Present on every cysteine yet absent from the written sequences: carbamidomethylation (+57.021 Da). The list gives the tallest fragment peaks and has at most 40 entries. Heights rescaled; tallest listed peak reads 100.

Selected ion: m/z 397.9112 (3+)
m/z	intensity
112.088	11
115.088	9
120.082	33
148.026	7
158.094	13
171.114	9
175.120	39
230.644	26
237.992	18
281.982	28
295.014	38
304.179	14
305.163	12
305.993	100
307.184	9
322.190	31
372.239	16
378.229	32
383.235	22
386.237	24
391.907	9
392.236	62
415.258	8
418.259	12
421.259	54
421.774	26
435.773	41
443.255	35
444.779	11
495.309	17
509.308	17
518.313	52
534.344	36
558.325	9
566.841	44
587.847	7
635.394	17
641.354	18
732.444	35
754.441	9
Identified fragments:
112.09: imm R-NH3
120.08: imm F
158.09: y1-NH3
175.12: y1
230.64: b3 2+
304.18: b2
305.16: y2-NH3
322.19: y2
386.24: b6 2+
391.91: p-H2O 3+
392.24: p-NH3 3+
421.26: y3
435.77: b7 2+
443.26: b3-NH3
444.78: y7 2+
509.31: b8 2+
518.31: y8 2+
534.34: y4
635.39: y5
641.35: b5-NH3
732.44: y6
754.44: b6-NH3
Hits:
  RFRPTLVFR (0.99)
Precursor error: +6.8 ppm | Intensity explained: 59% | Cleavages seen: 8 of 8 | Protein match: 4-aminobutyrate aminotransferase, mitochondrial (ABAT, P80404) | Residues: 473-481 | Neutral mass: 1190.712 Da

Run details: The sample was prepared from Homo sapiens. Fragmentation used: HCD.